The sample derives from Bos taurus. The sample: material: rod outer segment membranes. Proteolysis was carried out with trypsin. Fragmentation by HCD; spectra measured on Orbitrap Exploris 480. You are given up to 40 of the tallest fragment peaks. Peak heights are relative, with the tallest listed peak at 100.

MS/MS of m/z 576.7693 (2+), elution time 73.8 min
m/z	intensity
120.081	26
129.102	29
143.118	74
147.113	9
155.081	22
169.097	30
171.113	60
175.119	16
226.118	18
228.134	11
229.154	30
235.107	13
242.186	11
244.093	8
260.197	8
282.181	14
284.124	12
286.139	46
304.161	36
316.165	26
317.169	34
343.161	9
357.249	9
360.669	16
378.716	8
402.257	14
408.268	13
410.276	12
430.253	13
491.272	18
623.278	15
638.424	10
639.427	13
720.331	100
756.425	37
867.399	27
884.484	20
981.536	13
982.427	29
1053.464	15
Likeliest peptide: VADFPGFDER (confident, 99%)
Mods: none | Calculated monoisotopic mass: 1151.5247 Da | Precursor mass error: -0.6 ppm | Bond coverage: 7 of 9 | Protein: Annexin A5 (ANXA5, P81287) | Position in protein: 9-18 | Organism: Bos taurus | Residues whose order the peaks leave open: G6-D8
Marked peaks:
120.081	26	immonium F
129.102	29	?
143.118	74	a2
147.113	9	?
155.081	22	int PG
169.097	30	?
171.113	60	b2
175.119	16	y1
226.118	18	?
228.134	11	?
229.154	30	?
235.107	13	?
242.186	11	?
244.093	8	?
260.197	8	?
282.181	14	?
284.124	12	?
286.139	46	b3
304.161	36	y2
316.165	26	?
317.169	34	?
343.161	9	?
357.249	9	?
360.669	16	y6²⁺
378.716	8	?
402.257	14	?
408.268	13	?
410.276	12	?
430.253	13	?
491.272	18	?
623.278	15	y5
638.424	10	?
639.427	13	?
720.331	100	y6
756.425	37	?
867.399	27	y7
884.484	20	?
981.536	13	?
982.427	29	y8
1053.464	15	y9